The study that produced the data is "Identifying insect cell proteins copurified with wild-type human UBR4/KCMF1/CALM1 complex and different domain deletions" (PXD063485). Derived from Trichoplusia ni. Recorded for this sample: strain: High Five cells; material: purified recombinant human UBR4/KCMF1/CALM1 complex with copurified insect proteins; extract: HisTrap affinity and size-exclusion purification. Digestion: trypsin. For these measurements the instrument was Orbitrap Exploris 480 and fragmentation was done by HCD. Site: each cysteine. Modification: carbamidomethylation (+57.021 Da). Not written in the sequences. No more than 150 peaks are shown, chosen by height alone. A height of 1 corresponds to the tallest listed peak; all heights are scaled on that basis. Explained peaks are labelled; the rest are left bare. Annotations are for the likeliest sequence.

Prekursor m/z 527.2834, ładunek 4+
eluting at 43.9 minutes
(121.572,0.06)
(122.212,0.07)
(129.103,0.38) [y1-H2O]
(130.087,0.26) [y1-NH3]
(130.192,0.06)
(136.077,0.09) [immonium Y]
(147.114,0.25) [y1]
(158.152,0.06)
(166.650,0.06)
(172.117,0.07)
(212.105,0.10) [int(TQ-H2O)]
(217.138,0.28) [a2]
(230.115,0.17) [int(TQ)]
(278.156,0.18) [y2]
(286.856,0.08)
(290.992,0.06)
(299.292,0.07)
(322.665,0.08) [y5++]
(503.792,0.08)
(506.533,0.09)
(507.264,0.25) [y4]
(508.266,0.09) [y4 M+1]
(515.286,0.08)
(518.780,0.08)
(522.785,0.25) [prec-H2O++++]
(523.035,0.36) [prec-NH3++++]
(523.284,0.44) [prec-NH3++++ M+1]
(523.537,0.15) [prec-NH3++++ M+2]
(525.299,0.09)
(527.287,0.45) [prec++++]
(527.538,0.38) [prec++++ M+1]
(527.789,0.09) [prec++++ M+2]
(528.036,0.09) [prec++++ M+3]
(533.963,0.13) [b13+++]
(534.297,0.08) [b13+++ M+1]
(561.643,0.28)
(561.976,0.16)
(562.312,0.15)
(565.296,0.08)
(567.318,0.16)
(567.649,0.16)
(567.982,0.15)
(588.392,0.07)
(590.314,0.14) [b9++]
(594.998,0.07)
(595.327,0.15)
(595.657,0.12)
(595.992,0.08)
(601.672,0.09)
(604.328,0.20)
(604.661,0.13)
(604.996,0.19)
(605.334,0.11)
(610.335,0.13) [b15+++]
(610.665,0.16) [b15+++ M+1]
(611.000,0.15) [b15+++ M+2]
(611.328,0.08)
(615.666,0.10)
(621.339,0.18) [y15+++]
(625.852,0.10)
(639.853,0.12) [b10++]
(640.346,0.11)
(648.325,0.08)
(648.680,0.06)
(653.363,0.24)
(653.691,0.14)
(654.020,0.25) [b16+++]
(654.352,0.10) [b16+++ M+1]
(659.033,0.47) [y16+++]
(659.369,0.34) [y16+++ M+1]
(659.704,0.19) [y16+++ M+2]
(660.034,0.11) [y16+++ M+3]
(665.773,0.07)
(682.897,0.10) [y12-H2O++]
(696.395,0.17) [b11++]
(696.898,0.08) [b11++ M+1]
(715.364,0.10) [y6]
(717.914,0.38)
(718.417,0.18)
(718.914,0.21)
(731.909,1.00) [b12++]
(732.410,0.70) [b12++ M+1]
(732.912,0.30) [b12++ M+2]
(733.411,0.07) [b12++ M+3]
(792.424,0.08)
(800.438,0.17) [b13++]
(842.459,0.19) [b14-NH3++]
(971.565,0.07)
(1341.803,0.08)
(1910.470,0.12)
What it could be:
#1 MIRYCSVIRVIAHTQMK: 0.99
Mods: only the fixed ones
Molecular formula: C91H156N28O23S3
Monoisotopic mass: 2105.1060 Da
Intensity explained: 64%
Cleavages seen: 9 of 16
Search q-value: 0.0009
Precursor neutral mass: 2105.104 Da